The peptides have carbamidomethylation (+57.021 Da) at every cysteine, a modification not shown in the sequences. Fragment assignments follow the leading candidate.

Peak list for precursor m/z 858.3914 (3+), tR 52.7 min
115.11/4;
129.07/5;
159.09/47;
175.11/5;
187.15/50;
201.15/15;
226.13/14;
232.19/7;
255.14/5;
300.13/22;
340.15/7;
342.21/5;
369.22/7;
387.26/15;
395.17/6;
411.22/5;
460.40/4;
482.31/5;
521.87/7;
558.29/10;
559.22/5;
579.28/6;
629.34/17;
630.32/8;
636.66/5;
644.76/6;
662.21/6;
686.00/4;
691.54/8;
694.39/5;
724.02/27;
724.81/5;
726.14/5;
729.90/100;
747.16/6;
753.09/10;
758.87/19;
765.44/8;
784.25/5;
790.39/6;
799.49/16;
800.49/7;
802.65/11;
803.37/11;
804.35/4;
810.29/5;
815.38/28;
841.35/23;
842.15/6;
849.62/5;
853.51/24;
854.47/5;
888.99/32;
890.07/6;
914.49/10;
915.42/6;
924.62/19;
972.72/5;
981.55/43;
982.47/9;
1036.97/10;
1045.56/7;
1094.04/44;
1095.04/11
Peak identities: y1 +R (175.11); y2 +G (232.19); y3 +Y (395.17); y4 +Y (558.29); y5 +A (629.34); y7 +GI (799.49); y8 +D (914.49); y9 2+ +K (521.87); y10 2+ +D (579.28); y12 2+ +DN(+0.98) (694.39); y14 2+ +GC (802.65); y15 2+ +T (853.51); y16 2+ +A (888.99); y17 2+ +A (924.62); y18 2+ +N (981.55); y19 2+ +Q (1045.56); y20 2+ +P (1094.04); y20 3+ (729.90); y21 3+ +S (758.87); b2 +SV (187.15); b3 +L (300.13); b4 +S (387.26); y13-H2O 2+ (765.44); b4-H2O (369.22); a2 (159.09); y20-H2O 3+ or y20-NH3 3+ (724.02); y4 13C (559.22); y5 13C (630.32); y7 13C (800.49)
Proposed peptide: SVLSPQNAATGCDN(+0.98)DKDGIAYYGR
ID confidence: fairly high, 95%
Chemical formula: C107H165N31O41S | Calculated mass: 2572.1500 Da | Precursor mass error: +0.9 ppm | Precursor neutral mass: 2572.152 Da

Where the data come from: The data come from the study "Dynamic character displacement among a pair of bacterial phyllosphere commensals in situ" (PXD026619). The study's record names Rhizobium sp. Leaf68 and Sphingomonas sp. Leaf257. Enzyme used for proteolysis: trypsin. Precursors were fragmented using HCD; instrument: Orbitrap Fusion. Fragments were measured at unit resolution, so match them within 0.5 m/z.